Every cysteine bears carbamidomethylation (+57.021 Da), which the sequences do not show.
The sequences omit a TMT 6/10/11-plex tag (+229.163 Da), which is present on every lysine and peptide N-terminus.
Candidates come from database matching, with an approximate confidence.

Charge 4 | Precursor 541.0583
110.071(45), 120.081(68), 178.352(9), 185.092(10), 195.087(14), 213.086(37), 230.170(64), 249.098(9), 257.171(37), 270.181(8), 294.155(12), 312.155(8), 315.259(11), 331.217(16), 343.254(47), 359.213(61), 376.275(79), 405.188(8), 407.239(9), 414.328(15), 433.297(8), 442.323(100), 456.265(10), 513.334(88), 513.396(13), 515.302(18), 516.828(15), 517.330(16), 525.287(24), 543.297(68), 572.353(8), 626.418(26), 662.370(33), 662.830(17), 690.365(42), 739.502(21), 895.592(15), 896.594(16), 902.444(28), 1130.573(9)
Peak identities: y1 = 376.275; y2 = 513.334; y2++ = 257.171; y3 = 626.418; y4 = 739.502; y6 = 895.592; y7++ = 516.828; b1 = 359.213; b2 = 456.265; b3 = 543.297; b4 = 690.365; b6 = 902.444; b3-H2O = 525.287; a1 = 331.217; a3 = 515.302; a4 = 662.370; int PS = 185.092; int HG = 195.087; int PD = 213.086; int GVL = 270.181; int HGV = 294.155; int PDV = 312.155; int HGVL = 407.239; Imm-H = 110.071; Imm-F = 120.081; cleaved tag = 230.170; y7++ 13C = 517.330; y6 13C = 896.594
Sequence: EPSFPDVQHGVLIHK (confidence 99%)
Formula: C94[13C]8H159N23[15N]2O26
Theoretical neutral mass: 2160.2097 Da
Precursor error: -2.6 ppm
Explained intensity: 78%
Bonds covered: 11 of 14

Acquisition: The study's record names Homo sapiens and Mus musculus. Recorded for this sample: material: patient-derived xenograft tumor; clinical group: ER-positive breast cancer; fraction: 05. Proteolysis: trypsin. Setup: LTQ Orbitrap, HCD.